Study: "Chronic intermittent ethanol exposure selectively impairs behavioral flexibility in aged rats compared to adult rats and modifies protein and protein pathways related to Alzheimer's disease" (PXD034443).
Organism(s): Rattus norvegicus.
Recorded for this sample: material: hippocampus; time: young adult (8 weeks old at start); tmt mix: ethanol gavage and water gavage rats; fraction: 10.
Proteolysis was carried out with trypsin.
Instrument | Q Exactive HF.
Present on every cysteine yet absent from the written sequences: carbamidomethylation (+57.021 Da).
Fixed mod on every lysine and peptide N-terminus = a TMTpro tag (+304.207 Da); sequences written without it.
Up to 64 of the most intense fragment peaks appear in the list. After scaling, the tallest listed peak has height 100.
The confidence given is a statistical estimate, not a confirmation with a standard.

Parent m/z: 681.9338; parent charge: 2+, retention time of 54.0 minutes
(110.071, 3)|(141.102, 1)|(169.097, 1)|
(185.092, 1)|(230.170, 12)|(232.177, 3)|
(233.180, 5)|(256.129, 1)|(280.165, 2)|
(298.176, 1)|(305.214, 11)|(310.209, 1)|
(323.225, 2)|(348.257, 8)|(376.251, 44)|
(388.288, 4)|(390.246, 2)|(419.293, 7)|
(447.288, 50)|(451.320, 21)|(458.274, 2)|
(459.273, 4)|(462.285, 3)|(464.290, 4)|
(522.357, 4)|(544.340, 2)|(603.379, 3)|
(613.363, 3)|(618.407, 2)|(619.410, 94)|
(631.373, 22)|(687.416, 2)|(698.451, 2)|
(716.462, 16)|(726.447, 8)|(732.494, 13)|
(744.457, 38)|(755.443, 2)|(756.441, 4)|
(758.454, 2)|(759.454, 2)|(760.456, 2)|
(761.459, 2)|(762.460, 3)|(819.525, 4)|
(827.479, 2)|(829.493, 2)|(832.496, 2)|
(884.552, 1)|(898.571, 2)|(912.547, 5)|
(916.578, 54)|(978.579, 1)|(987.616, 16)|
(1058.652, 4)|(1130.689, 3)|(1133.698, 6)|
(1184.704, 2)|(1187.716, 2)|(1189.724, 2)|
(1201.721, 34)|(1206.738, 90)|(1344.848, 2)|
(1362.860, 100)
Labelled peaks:
451.320,y1
522.357,y2
619.410,y3
732.494,y4
819.525,y5
916.578,y6
987.616,y7
376.251,b1
447.288,b2
544.340,b3
631.373,b4
744.457,b5
912.547,b7
898.571,y6-H2O
613.363,b4-H2O
726.447,b5-H2O
348.257,a1
419.293,a2
603.379,a4
716.462,a5
884.552,a7
1362.860,p
141.102,int. AP-CO
169.097,int. AP
185.092,int. PS
256.129,int. APS
280.165,int. PSL-H2O
298.176,int. PSL
305.214,cleaved tag
Best candidate: AAPSLPAK (prob. 99%)
PTMs: only the fixed ones
Molecular formula: C50[13C]14H109N11[15N]4O16
Calculated monoisotopic mass: 1361.8528 Da
Error: +0.2 ppm
Intensity explained: 71%
Backbone bonds with an ion: 7 of 7
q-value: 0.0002
Protein match: Nucleolar and coiled-body phosphoprotein 1 (Nolc1, P41777)
Protein's organism: Rattus norvegicus
Measured neutral mass: 1361.853 Da
Stretches of unproven order: none